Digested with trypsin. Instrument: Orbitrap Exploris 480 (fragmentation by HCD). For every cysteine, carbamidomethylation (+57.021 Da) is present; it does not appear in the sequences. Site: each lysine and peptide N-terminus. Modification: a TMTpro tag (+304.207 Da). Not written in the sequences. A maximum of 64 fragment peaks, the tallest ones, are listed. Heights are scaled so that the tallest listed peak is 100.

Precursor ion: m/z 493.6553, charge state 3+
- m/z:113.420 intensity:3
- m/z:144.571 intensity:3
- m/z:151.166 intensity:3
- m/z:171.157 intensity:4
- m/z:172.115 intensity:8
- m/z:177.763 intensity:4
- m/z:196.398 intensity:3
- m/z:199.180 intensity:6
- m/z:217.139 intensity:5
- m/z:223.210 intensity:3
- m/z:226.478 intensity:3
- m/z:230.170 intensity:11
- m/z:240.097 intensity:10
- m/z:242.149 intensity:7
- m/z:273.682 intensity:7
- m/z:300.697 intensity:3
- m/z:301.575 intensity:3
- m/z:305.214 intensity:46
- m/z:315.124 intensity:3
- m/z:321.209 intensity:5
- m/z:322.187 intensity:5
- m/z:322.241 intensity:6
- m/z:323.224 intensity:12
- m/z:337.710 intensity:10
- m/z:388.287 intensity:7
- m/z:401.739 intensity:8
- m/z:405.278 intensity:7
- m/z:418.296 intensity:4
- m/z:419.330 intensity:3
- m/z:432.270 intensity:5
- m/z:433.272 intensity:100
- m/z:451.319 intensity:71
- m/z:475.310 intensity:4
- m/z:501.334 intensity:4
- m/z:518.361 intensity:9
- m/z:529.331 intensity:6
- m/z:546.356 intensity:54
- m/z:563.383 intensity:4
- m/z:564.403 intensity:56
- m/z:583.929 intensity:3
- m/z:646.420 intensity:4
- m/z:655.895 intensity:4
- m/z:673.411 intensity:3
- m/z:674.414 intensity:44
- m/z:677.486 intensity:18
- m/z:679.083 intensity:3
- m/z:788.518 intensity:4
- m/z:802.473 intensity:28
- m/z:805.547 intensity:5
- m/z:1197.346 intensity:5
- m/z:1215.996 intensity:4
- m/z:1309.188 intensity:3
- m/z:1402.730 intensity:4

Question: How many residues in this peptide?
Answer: 7 amino acid residues.

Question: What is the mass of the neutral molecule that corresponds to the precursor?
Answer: With 1.00728 as the proton mass, (m/z − 1.00728) × 3 = 1477.944 Da.

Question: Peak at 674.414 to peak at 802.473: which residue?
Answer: The residue matching the gap of 128.059 is glutamine (Q), residue mass 128.059.

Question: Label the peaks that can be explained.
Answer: 451.319 [y1 +K]; 564.403 [y2 +L]; 677.486 [y3 +L]; 805.547 [y4 +Q]; 433.272 [b1 +Q]; 546.356 [b2 +L]; 674.414 [b3 +Q]; 802.473 [b4 +Q]; 788.518 [y4-NH3]; 529.331 [b2-NH3]; 405.278 [a1]; 518.361 [a2]; 646.420 [a3]; 242.149 [int. LQ]; 305.214 [cleaved tag]

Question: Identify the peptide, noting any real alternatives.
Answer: QLQQLLK
P(correct): 85%
Not ruled out: QLQQILK [10%]

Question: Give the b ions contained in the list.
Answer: b1, b2, b3 and b4.